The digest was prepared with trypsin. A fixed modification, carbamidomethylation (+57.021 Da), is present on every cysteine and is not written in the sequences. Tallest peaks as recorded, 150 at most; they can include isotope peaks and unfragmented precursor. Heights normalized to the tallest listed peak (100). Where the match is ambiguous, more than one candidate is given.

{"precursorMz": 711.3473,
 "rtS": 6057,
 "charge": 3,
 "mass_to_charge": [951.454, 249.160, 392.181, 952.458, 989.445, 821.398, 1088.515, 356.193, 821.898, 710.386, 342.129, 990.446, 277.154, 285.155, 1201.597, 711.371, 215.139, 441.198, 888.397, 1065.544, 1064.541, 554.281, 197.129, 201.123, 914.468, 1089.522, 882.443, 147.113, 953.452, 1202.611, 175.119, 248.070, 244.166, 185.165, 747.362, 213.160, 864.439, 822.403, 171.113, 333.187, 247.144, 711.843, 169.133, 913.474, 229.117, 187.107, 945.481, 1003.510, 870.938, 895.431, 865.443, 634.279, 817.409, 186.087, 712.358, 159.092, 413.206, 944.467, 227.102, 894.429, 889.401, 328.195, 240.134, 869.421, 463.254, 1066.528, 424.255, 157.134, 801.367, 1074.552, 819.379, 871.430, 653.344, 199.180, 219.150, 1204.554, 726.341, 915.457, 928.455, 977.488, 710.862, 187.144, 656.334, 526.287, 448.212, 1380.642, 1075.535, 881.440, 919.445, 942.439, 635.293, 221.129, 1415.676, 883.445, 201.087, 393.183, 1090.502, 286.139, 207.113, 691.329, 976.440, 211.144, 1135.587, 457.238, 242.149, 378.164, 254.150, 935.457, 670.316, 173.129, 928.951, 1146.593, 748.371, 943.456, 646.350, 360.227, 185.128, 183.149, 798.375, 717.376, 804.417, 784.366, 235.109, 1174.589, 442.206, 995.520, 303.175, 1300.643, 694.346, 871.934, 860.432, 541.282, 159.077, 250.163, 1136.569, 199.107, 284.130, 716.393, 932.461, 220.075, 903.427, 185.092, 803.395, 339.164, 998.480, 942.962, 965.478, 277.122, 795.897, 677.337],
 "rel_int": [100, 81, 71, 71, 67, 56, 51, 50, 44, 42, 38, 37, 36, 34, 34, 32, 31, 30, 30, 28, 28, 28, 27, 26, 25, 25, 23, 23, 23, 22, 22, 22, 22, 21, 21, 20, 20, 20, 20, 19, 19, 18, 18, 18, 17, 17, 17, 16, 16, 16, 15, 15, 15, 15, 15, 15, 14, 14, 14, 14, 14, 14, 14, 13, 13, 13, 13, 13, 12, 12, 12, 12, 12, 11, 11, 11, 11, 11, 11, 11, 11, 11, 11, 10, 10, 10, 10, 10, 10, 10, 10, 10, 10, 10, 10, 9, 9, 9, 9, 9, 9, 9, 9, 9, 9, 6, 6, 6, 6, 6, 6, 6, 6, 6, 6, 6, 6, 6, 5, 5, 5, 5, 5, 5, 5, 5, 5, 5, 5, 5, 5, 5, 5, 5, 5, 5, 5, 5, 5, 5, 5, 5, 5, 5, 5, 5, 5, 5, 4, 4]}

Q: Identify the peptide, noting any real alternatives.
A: YLDVPEDVLVTSMETHQR
Posterior probability: 0.99

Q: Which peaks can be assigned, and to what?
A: 249.160 a(2), 392.181 b(3), 989.445 y(8), 821.398 y(14)^2, 1088.515 y(9), 821.898 y(14)^2 13C, 342.129 internal-PED, 990.446 y(8) 13C, 277.154 b(2), 1201.597 y(10), 441.198 internal-DVPE, 888.397 y(7), 554.281 internal-PEDVL, 1089.522 y(9) 13C, 1202.611 y(10) 13C, 175.119 y(1), 822.403 y(14)^2 13C2, 870.938 y(15)^2, 889.401 y(7) 13C, 801.367 y(6), 919.445 y(16)-18^2, 393.183 b(3) 13C, 303.175 y(2), 541.282 y(4), 250.163 a(2) 13C

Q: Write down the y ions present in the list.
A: y1, y2, y4, y6, y7, y8, y9, y10, y14 and y15.

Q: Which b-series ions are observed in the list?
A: b2 and b3.